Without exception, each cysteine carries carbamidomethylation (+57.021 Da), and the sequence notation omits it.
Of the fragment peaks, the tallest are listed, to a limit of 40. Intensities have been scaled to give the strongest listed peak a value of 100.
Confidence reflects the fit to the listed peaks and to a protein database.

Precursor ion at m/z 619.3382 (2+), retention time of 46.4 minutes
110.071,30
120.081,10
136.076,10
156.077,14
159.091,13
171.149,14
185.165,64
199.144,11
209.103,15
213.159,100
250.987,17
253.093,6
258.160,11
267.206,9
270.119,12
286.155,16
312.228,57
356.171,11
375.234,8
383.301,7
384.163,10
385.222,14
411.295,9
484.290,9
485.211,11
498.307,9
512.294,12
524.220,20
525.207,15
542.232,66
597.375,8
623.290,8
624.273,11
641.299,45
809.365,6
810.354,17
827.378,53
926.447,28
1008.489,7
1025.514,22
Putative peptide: IVVVWVGTNNH
Estimated confidence: 0.99
Other contenders: -
Modified residues: none
Intensity explained: 88%
Species: Homo sapiens
Observed mass: 1236.662 Da
Fragment annotation:
| m/z | ion |
|---|---|
| 213.159 | b2 |
| 542.232 | y5 |
| 185.165 | a2 |
| 312.228 | b3 |
| 827.378 | y7 |
| 641.299 | y6 |
| 110.071 | immonium H |
| 926.447 | y8 |
| 1025.514 | y9 |
| 524.220 | y5-H2O |
| 810.354 | y7-NH3 |
| 286.155 | int. VW |
| 525.207 | y5-NH3 |
| 171.149 | int. VV-CO |
| 385.222 | int. VVW |
| 156.077 | y1 |
| 159.091 | immonium W |
| 270.119 | y2 |
| 258.160 | int. VW-CO |
| 624.273 | y6-NH3 |
| 485.211 | y4 |
| 199.144 | int. VV |
| 384.163 | y3 |
| 411.295 | b4 |
| 484.290 | int. VVVW |
| 623.290 | y6-H2O |
| 597.375 | b5 |
| 383.301 | a4 |
| 1008.489 | y9-NH3 |
| 253.093 | y2-NH3 |
| 809.365 | y7-H2O |

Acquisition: The specimen is from Homo sapiens. The method of fragmentation was HCD.